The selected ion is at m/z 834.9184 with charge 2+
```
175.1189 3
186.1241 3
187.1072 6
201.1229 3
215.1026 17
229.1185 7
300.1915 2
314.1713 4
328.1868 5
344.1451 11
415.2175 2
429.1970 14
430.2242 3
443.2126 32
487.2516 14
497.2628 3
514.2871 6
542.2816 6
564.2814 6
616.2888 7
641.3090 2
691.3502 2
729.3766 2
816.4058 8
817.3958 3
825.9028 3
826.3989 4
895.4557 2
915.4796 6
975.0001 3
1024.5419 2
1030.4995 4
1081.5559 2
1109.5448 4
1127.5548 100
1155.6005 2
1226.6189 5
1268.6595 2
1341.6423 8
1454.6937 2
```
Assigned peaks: {"186.12": "y2-H2O", "187.11": "a2", "201.12": "int. SI", "215.10": "b2", "229.12": "int. DI", "300.19": "a3", "328.19": "b3", "344.15": "int. DID", "415.22": "a4", "430.22": "y4", "443.21": "b4", "487.25": "y5", "514.29": "a5", "542.28": "b5", "564.28": "y11²⁺", "616.29": "y6", "641.31": "int. PDVSIE", "729.38": "y7", "816.41": "y8", "825.90": "parent-H2O²⁺", "826.40": "parent-NH3²⁺", "915.48": "y9", "1030.50": "y10", "1109.54": "y11-H2O", "1127.55": "y11", "1226.62": "y12", "1341.64": "y13"}
Assignment: VDIDVPDVSIEGPEGK - near certain
Calculated monoisotopic mass: 1667.8254 Da | Bonds covered: 11 of 15 | Source protein: Neuroblast differentiation-associated protein AHNAK isoform X20 (Ahnak, A0A9J7GVT0) | Taxon: Cricetulus griseus | Observed mass: 1667.822 Da

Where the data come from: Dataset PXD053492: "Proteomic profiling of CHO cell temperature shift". Origin (species): Cricetulus griseus. enzyme=trypsin. Setup: Orbitrap Eclipse, HCD.